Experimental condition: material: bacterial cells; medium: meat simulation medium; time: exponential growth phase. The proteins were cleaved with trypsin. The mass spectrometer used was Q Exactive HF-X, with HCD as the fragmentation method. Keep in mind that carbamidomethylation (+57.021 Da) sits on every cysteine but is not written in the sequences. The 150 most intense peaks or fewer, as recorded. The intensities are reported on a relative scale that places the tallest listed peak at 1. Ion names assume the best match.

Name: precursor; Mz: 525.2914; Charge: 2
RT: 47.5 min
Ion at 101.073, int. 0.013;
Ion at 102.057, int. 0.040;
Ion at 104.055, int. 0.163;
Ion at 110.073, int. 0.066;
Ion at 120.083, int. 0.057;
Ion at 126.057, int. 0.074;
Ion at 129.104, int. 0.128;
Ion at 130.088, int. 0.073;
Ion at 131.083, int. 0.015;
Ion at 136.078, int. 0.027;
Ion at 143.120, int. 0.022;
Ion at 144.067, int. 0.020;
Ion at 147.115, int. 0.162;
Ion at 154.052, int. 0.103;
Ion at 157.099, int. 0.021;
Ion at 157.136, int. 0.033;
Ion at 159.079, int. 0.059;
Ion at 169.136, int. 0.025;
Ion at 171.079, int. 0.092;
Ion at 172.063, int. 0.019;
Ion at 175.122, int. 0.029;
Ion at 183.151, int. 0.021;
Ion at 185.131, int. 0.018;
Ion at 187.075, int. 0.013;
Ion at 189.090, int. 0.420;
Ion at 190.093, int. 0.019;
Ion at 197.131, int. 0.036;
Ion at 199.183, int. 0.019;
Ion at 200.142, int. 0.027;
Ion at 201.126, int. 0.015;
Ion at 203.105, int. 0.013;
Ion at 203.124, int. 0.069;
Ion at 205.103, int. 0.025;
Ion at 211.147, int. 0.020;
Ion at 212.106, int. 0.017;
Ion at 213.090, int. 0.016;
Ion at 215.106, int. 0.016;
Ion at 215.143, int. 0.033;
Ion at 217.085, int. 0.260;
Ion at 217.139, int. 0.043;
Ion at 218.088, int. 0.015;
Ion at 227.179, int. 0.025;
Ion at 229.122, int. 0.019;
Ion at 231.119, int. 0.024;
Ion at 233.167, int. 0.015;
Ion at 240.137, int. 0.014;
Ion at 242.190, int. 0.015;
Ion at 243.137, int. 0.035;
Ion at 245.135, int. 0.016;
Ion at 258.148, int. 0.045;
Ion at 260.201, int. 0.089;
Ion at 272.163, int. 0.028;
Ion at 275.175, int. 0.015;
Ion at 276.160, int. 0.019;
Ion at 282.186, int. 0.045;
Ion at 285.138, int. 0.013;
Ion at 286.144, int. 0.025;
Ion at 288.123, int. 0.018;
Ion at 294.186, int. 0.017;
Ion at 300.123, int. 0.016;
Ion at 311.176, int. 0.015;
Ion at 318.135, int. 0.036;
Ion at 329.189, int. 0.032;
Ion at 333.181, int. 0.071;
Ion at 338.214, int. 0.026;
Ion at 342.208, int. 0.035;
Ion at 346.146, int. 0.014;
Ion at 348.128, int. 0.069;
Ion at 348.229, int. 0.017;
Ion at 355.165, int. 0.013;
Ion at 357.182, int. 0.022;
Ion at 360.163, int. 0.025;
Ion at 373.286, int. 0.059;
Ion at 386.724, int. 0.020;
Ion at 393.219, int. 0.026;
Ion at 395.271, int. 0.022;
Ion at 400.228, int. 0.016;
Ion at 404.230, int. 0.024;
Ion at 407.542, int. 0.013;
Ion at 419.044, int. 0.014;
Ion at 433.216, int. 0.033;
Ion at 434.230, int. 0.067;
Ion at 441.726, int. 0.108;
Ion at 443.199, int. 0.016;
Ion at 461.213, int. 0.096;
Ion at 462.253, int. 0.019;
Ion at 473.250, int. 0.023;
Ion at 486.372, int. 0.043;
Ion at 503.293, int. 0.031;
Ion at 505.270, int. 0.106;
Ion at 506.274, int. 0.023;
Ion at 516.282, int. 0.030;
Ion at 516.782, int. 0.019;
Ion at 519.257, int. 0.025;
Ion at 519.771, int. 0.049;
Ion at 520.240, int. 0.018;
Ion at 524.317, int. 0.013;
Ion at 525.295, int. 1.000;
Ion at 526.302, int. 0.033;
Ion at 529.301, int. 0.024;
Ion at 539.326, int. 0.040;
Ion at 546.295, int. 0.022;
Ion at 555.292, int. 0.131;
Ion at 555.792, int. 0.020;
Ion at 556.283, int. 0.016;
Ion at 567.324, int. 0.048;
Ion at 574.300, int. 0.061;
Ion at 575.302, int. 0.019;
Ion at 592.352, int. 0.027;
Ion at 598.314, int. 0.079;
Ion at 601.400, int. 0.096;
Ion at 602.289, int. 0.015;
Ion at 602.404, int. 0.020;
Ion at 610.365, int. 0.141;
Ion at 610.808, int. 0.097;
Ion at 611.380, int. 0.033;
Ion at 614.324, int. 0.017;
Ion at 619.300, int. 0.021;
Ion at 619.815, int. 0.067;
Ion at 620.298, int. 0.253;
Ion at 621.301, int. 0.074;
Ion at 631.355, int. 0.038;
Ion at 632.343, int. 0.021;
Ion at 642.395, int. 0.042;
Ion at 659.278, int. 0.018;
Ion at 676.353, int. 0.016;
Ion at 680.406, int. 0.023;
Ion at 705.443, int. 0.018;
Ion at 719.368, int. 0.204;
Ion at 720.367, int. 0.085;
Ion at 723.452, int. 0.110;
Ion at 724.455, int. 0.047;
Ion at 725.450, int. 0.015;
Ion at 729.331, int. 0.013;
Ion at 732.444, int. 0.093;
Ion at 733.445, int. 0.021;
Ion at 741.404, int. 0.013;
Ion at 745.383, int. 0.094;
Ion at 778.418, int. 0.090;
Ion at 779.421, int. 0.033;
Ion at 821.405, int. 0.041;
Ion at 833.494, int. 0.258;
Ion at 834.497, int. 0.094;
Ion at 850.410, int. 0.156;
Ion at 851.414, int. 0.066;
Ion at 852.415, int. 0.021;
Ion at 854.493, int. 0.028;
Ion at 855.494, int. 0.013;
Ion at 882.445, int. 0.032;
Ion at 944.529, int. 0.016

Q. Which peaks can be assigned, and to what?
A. 147.115 -> y1; 260.201 -> y2; 373.286 -> y3; 486.372 -> y4; 601.400 -> y5; 732.444 -> y6; 833.494 -> y7; 217.085 -> b2; 318.135 -> b3; 129.104 -> y1-18; 130.088 -> y1-17; 242.190 -> y2-18; 944.529 -> y8-18; 300.123 -> b3-18; 659.278 -> b6-18; 189.090 -> a2; 516.282 -> prec-18^2; 342.208 -> int DII; 348.128 -> int TMD; 360.163 -> int MDI; 461.213 -> int TMDI; 473.250 -> int MDII; 102.057 -> imm E; 104.055 -> imm M; 190.093 -> a2 M+1; 218.088 -> b2 M+1; 516.782 -> prec-18^2 M+1; 602.404 -> y5 M+1; 733.445 -> y6 M+1; 834.497 -> y7 M+1

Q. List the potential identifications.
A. SETMDIIIK (firm, 99%)
Probable co-eluting peptide: AKEPLAIMVDATGEK, 3+, precursor 524.96. Ions: 200.142 -> b2; 276.160 -> y2; 329.189 -> b3; 333.181 -> y3; 434.230 -> y4; 505.270 -> y5; 539.326 -> b5; 610.365 -> b6; 620.298 -> y6; 719.368 -> y7; 723.452 -> b7; 850.410 -> y8; 854.493 -> b8